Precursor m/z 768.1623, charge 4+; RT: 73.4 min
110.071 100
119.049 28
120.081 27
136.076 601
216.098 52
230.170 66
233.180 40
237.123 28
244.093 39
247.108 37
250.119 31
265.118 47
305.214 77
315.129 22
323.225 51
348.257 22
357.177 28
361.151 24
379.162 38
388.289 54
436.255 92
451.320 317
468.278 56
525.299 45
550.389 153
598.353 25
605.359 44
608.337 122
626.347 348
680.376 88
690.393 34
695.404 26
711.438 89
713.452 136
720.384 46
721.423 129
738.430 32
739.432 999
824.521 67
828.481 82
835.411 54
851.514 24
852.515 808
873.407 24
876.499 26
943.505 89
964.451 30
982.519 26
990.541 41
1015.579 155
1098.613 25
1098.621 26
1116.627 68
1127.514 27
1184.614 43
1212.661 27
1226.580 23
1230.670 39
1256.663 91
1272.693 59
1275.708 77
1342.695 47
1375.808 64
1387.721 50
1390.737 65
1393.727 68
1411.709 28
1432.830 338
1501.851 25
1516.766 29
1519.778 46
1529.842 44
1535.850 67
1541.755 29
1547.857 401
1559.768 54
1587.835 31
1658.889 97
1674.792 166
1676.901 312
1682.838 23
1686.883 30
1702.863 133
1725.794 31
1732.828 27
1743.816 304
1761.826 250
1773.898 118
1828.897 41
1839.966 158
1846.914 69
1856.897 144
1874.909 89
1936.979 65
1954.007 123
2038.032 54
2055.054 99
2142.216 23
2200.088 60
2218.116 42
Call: (+304.21)-YGTLIYTNYEN(+0.98)GK(+304.21)DDYVK(+304.21) (almost certain)
Formula: C122[13C]21H216N24[15N]6O43; Calculated monoisotopic mass: 3068.6164 Da; Explained intensity: 67%; Measured neutral mass: 3068.620 Da; Order taken from the database: none
Assigned peaks:
- imm. Y, 136.076
- int(TN), 216.098
- int(YT-CO), 237.123
- int(YT-H2O), 247.108
- int(YT), 265.118
- tag ion, 305.214
- int(YTN-H2O), 361.151
- int(YTN), 379.162
- y1, 451.320
- b1, 468.278
- b2, 525.299
- y2, 550.389
- a3, 598.353
- int(N(+0.98)GK(+304.21)), 605.359
- b3-H2O, 608.337
- b3, 626.347
- a4, 711.438
- y3, 713.452
- int(N(+0.98)GK(+304.21)D), 720.384
- b4-H2O, 721.423
- b4, 739.432
- a5, 824.521
- y4, 828.481
- b5, 852.515
- y5, 943.505
- b6, 1015.579
- b7-H2O, 1098.613
- b7, 1116.627
- b8-H2O, 1212.661
- b8, 1230.670
- y6, 1375.808
- b9, 1393.727
- y7, 1432.830
- y8-H2O, 1529.842
- y8, 1547.857
- y9-H2O, 1658.889
- y9, 1676.901
- y10, 1839.966
- y11-NH3, 1936.979
- y11, 1954.007
- y12-NH3, 2038.032
- y12, 2055.054
- y13-H2O, 2200.088
- y13, 2218.116

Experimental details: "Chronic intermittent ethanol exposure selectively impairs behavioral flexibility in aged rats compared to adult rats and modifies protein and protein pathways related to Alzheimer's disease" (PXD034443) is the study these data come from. Derived from Rattus norvegicus. The sample: material: hippocampus; time: aged (70 weeks old at start); tmt mix: ethanol gavage and water gavage rats; fraction: 4. For digestion, trypsin was used. Acquisition was done on Q Exactive HF.